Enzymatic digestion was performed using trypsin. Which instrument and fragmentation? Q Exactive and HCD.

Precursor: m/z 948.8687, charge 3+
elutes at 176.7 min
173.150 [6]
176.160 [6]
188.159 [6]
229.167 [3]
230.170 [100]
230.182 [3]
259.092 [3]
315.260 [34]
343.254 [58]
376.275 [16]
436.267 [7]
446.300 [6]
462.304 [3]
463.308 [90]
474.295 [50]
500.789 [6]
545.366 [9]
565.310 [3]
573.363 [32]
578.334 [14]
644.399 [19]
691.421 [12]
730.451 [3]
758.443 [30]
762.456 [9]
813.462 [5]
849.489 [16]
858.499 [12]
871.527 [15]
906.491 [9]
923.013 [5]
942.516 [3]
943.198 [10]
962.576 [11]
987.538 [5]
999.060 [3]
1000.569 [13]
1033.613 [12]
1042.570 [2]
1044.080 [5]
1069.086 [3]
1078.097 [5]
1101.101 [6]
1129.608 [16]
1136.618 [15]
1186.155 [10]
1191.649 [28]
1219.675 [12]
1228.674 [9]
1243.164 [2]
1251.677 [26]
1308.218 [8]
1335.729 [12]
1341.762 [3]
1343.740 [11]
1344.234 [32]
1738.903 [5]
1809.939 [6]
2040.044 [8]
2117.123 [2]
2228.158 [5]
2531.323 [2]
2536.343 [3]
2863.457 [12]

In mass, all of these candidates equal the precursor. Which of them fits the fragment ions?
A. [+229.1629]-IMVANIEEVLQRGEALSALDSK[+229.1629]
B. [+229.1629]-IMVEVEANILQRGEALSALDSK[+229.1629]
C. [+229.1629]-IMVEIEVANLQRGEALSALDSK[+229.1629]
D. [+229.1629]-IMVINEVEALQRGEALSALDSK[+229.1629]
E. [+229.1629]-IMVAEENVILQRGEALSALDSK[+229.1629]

A
Compare the matched b and y ions: 30 for A, 20 for B, 20 for C, 20 for D and 22 for E.

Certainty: high, 99%
Fragment matches:
230.170  whole tag
463.308  y2
343.254  b1
474.295  b2
315.260  a1
573.363  b3
758.443  b5
1191.649  b20++
1251.677  y21++
644.399  b4
849.489  y6
1129.608  b8
376.275  y1
871.527  b6
1136.618  y19++
578.334  y3
1000.569  b7
1219.675  y10
858.499  y14++
691.421  y4
1033.613  y8
962.576  y7
1186.155  y20++
943.198  prec-NH3+++
762.456  y5
906.491  b14++
1228.674  b9
545.366  a3
446.300  a2
1101.101  y18++
987.538  y16++
813.462  b12++
1044.080  y17++
923.013  y15++
1069.086  b18-NH3++
1341.762  b10
259.092  int EE
730.451  a5
1243.164  y21-NH3++